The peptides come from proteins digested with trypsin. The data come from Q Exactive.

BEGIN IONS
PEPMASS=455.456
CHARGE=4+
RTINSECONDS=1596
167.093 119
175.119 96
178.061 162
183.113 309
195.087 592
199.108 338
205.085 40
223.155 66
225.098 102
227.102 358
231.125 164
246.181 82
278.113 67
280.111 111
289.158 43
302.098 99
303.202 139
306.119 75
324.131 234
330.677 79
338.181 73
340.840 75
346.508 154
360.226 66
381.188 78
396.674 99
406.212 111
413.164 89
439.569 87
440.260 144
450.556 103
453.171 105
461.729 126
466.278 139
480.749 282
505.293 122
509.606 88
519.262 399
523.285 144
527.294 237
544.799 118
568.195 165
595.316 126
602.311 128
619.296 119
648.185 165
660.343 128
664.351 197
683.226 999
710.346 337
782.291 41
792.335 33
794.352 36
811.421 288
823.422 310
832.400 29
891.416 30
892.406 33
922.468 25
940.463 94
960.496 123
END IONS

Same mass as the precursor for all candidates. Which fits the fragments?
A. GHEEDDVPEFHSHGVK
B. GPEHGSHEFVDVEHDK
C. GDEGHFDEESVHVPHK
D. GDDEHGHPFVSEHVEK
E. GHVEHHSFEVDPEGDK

Pick A, GHEEDDVPEFHSHGVK.

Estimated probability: 0.99
Peak assignments: 683.226: b_6, 195.087: b_2, 519.262: y_9++, 227.102: int. PE, 199.108: int. PE-CO, 811.421: y_7, 527.294: y_5, 324.131: b_3, 664.351: y_6, 568.195: b_5, 346.508: y_9+++, 440.260: y_4, 303.202: y_3, 461.729: y_8-H2O++, 167.093: a_2, 406.212: y_7++, 453.171: b_4, 225.098: int. HS, 940.463: y_8, 246.181: y_2, 381.188: int. SHGV, 306.119: b_3-H2O, 782.291: b_7